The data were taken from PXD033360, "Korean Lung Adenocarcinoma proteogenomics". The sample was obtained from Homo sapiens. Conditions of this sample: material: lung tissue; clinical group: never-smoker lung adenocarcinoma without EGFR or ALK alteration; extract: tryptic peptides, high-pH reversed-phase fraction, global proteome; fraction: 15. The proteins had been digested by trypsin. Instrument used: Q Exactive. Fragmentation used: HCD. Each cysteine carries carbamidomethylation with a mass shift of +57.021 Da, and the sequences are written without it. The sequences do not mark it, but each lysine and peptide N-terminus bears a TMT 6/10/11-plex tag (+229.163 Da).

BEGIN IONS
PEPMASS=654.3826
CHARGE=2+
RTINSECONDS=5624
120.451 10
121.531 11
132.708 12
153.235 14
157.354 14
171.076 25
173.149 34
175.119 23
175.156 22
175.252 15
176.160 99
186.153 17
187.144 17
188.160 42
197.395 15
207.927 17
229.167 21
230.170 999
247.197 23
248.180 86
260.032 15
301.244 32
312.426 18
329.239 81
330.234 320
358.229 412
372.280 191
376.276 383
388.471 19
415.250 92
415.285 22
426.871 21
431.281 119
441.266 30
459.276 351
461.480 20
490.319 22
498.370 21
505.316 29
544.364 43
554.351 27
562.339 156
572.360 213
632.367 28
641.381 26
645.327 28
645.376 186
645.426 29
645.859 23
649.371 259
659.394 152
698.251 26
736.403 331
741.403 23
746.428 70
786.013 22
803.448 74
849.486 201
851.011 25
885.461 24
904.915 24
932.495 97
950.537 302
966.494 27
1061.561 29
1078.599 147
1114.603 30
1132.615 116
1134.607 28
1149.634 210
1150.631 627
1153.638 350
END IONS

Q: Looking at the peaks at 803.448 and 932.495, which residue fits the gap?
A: Peak-to-peak difference 129.047; matches glutamate (E), residue mass 129.043.

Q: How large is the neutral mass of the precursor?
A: 1306.751 Da = 2 × (m/z − 1.00728).

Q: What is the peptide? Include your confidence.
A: QTLSSGEK
Posterior probability: 0.99

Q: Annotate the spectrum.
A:
intact tag: 230.170
a1: 330.234
b1: 358.229
y1: 376.276
a2: 431.281
b2-H2O: 441.266
b2: 459.276
y2: 505.316
a3: 544.364
b3-H2O: 554.351
y3: 562.339
b3: 572.360
b4-H2O: 641.381
p-H2O^2: 645.376
y4: 649.371
b4: 659.394
y5: 736.403
b5: 746.428
b6: 803.448
y6: 849.486
b7: 932.495
y7: 950.537

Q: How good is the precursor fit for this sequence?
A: Calc. m/z 654.3822, error +0.6 ppm.

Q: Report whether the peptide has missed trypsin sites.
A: Missed cleavages: none.